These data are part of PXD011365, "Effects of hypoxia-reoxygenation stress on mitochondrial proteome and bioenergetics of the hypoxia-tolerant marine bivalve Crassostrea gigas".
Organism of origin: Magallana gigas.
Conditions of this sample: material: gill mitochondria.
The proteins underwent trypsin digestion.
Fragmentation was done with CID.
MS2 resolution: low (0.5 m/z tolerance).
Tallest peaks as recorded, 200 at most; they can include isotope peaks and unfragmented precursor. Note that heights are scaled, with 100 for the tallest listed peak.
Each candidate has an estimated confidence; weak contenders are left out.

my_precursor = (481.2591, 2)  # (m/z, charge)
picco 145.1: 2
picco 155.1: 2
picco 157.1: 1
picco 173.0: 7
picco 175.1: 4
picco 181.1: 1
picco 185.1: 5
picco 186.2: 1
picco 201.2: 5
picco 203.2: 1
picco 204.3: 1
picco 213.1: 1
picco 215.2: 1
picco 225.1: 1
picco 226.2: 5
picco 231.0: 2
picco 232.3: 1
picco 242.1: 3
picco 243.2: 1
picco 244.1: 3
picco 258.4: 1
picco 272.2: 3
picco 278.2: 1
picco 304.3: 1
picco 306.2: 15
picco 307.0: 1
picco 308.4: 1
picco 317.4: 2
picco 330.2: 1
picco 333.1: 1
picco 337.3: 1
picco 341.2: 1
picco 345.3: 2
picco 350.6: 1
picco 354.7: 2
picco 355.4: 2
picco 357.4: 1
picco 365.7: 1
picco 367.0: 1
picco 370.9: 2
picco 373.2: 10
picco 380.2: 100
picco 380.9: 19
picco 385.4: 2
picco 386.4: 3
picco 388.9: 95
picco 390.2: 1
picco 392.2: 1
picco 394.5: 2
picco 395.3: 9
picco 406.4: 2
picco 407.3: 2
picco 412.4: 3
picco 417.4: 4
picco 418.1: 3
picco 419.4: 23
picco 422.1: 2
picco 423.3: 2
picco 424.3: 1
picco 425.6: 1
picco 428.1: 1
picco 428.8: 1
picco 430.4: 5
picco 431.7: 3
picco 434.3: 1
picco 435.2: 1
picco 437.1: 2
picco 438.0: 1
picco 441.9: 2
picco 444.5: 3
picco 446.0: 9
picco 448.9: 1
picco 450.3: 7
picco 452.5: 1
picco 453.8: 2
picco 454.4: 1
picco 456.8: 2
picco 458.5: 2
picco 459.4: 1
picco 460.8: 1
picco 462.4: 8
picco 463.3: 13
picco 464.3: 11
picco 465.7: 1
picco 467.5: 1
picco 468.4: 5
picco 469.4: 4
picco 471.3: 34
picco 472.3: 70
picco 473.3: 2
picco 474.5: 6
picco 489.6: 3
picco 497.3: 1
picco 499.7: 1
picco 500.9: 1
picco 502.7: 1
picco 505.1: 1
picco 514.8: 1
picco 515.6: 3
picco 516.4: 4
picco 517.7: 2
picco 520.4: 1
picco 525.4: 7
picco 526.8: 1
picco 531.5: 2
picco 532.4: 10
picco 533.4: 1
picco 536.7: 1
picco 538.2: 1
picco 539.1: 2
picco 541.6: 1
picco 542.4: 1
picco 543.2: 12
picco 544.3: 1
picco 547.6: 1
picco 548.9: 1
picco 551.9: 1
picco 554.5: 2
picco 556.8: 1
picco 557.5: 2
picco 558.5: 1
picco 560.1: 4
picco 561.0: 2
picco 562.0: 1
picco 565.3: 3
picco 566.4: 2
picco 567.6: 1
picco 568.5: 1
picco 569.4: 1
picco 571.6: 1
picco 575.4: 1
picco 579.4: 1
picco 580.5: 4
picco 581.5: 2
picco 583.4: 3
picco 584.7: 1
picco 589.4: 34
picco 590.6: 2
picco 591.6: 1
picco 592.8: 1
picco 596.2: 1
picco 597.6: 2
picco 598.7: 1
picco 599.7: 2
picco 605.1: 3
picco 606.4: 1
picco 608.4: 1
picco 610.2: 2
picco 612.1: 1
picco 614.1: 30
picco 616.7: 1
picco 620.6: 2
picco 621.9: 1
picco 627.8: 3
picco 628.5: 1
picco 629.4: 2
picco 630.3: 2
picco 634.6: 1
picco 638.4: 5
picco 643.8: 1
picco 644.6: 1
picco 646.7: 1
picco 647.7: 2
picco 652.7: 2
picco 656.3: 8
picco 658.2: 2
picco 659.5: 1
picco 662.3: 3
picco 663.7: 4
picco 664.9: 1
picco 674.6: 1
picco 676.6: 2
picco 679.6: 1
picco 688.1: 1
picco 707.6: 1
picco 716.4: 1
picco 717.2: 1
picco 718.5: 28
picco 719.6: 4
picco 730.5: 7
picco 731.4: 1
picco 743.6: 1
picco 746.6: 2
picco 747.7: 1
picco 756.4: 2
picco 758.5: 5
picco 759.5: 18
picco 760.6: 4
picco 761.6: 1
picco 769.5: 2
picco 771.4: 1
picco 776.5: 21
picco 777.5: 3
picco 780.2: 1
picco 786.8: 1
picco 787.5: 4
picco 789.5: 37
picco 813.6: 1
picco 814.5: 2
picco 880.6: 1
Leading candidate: ATAEGILMR
Probability: 99%
Close rivals: n/a
Modified residues: none; Formula: C40H72N12O13S; Matched intensity: 35%; Bond coverage: 8 of 8; Neutral mass: 960.504 Da; Order taken from the database: none
Peak assignments:
173.0 → b2
175.1 → y1
226.2 → b3-H2O
244.1 → b3
306.2 → y2
373.2 → b4
395.3 → y7++
419.4 → y3
430.4 → b5
446.0 → y8++
472.3 → precursor-H2O++
525.4 → b6-H2O
532.4 → y4
533.4 → y4 M+1
543.2 → b6
544.3 → b6 M+1
589.4 → y5
590.6 → y5 M+1
638.4 → b7-H2O
656.3 → b7
718.5 → y6
719.6 → y6 M+1
759.5 → a8
769.5 → b8-H2O
787.5 → b8
789.5 → y7